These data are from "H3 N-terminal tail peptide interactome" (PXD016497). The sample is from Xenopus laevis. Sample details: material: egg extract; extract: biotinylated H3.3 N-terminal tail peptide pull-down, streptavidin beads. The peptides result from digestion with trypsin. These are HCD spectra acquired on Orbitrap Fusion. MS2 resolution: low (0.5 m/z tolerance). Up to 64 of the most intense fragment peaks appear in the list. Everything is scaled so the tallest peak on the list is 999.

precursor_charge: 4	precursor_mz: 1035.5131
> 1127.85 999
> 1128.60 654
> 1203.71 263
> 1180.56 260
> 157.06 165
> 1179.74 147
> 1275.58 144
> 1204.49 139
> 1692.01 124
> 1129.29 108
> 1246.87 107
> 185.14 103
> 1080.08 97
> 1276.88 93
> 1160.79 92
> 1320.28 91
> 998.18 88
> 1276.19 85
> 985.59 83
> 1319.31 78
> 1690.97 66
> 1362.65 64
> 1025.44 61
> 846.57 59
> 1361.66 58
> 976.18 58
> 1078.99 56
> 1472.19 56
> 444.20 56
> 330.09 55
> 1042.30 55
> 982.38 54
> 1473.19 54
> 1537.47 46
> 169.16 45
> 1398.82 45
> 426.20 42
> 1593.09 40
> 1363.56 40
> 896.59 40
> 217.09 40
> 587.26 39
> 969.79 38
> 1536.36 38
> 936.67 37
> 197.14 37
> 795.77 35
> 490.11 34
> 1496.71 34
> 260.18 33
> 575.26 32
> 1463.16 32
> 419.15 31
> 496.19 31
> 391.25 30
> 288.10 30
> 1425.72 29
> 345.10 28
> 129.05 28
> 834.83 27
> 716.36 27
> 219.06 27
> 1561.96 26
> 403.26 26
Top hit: AIMSEAGVPVIEGYHGDDQSDQHLKEQAGRIGYPVMIK (0.99)
Modified residues: none
Calculated mass: 4138.0252 Da
Bond coverage: 14 of 37
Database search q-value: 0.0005
Residues whose order the peaks leave open: A1-I2, M3-S4, A6-G7, P9-V10, E12-Y14, H15-Q19, D21-Y33, I37-K38
Peak annotations:
- y1-H2O, 129.05
- a2, 157.06
- b2, 185.14
- y2, 260.18
- a3, 288.10
- y3, 391.25
- b4, 403.26
- y4, 490.11
- a6, 575.26
- y5, 587.26
- b19^2+, 985.59
- y18^2+, 1042.30
- y30^3+, 1127.85
- y31^3+, 1160.79
- y32^3+ or b12-H2O, 1179.74
- b12-NH3, 1180.56
- y33^3+, 1203.71
- b24^2+ or y35^3+, 1275.58
- y24^2+, 1361.66
- y27^2+, 1536.36
- y28^2+, 1593.09
- y30^2+, 1690.97